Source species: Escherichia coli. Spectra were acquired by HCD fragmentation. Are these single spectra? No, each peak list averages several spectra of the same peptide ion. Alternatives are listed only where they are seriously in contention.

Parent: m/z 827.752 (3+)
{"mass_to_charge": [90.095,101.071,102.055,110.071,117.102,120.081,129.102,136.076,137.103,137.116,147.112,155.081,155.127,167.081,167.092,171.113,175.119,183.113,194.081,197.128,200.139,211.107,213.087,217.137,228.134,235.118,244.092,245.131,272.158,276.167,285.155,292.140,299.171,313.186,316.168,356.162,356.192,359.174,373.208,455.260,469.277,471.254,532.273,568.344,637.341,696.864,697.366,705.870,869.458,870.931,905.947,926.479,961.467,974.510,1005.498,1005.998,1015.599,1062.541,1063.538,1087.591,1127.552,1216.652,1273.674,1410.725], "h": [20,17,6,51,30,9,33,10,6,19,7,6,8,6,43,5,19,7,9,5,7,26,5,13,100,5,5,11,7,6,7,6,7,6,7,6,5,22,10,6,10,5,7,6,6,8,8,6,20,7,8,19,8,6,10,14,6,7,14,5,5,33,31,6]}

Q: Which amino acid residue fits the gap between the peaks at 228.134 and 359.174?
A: It works out to 131.040, which fits methionine (M) (residue mass 131.040).

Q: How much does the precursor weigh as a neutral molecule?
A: 2480.234 Da [(m/z − 1.00728) × 3].

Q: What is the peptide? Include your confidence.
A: VQMLAQAAEEHPLHGGTGIAHT(cam)R
P(correct): 99%

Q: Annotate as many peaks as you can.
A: y1 at 175.119; y8 at 869.458; y9 at 926.479; y10 at 1063.538; y10++ at 532.273; y12 at 1273.674; y12++ at 637.341; y13 at 1410.725; y13++ at 705.870; y17++ at 905.947; y19++ at 1005.498; y21++ at 1127.552; b2 at 228.134; b3 at 359.174; y13-H2O++ at 696.864; y18-NH3++ at 961.467; b2-NH3 at 211.107; a2 at 200.139; int. GI at 171.113; int. ML-CO at 217.137; int. HP at 235.118; int. ML at 245.131; int. TGI at 272.158; int. LAQ at 313.186; int. MLA at 316.168; Q immonium at 101.071; E immonium at 102.055; H immonium at 110.071; y13-H2O++ iso1 at 697.366; y19++ iso1 at 1005.998

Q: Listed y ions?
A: y1, y8, y9, y10, y12, y13, y17, y19 and y21.

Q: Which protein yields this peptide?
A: Glutamine--fructose-6-phosphate aminotransferase [isomerizing] (glmS, P17169), residues 52 to 74.

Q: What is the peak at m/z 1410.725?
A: The ion observed at m/z 1410.725 is y13. It represents the last 13 residues (HPLHGGTGIAHTR), charge 1+.